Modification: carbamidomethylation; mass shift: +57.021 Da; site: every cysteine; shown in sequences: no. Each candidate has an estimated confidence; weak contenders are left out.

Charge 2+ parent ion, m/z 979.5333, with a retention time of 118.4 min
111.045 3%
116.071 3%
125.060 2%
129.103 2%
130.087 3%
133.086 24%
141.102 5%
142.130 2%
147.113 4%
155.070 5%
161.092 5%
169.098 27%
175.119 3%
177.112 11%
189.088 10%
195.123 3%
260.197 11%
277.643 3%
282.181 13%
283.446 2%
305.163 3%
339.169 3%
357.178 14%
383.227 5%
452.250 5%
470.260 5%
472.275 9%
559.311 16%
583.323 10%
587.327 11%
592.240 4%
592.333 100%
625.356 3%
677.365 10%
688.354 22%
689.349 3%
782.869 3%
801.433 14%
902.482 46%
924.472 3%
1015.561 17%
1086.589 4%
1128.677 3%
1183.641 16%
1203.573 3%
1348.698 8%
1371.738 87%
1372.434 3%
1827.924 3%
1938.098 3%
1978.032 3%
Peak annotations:
- 147.113: y1
- 260.197: y2
- 472.275: y4
- 559.311: y5
- 688.354: y6
- 801.433: y7
- 902.482: y8
- 1015.561: y9
- 1086.589: y10
- 1183.641: y11
- 592.333: y11++
- 1371.738: y13
- 587.327: b4
- 129.103: y1-H2O
- 130.087: y1-NH3
- 583.323: y11-H2O++
- 677.365: y13-H2O++
- 141.102: int PA-CO
- 161.092: int ST-CO
- 169.098: int PA
- 189.088: int ST
- 282.181: int PAI
- 357.178: int STPA
- 383.227: int TPAI
- 625.356: int PAITLE
Top candidate: (+42.01)-LFQRSTPAITLESPDIK (prob. 0.99)
Modified residues: acetylation on the N-terminus | Formula: C88H144N22O28 | Calculated mass: 1957.0520 Da | Matched intensity: 80% | Bond coverage: 11 of 16 | Protein match: NADH-cytochrome b5 reductase 3 (CYB5R3, P00387) | Protein positions: 26-42 | Precursor neutral mass: 1957.052 Da

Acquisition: Taxonomy: Homo sapiens. The sample: method: Q Exactive, LC-MS/MS. Cleaved with trypsin. The method of fragmentation was HCD.